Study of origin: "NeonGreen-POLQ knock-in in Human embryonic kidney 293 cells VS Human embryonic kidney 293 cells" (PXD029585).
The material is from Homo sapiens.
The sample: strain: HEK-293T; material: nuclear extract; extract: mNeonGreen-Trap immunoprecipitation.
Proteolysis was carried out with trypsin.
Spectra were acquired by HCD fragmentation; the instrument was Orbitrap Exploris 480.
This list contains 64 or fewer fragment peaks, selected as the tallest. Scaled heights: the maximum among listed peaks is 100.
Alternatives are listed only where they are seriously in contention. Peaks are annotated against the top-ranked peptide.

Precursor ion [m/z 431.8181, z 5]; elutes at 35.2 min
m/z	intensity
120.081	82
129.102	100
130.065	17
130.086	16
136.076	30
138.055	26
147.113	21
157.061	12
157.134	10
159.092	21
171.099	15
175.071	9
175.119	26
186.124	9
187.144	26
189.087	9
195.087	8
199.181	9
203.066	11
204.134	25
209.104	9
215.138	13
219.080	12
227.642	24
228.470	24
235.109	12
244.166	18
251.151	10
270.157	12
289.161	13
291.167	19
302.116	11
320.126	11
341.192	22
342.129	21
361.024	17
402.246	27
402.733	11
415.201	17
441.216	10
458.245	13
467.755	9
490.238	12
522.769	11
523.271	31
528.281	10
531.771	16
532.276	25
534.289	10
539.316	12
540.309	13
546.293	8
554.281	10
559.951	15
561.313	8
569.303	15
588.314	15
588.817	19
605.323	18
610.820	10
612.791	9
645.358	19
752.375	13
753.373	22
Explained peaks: 147.11 is y_1; 204.13 is y_2; 341.19 is y_3; 171.10 is y_3²⁺; 227.64 is y_4²⁺; 569.30 is y_5; 559.95 is y_14³⁺; 129.10 is y_1-H2O; 130.09 is y_1-NH3; 186.12 is y_2-H2O; 120.08 is imm(F)
Peptide: KSDFPLRQNHDTFDLHGK
Estimated probability: 90%
Could also be: none
Modified residues: none | Mass error: -3.0 ppm | Neutral mass: 2154.054 Da
Further peaks fit a co-eluting peptide: AM[+15.9949]TILLEEAKAKDSGK/4 at m/z 430.98, with 219.08 is b_2; 291.17 is y_3; 320.13 is b_3; 534.29 is y_5; 546.29 is b_5; 605.32 is y_6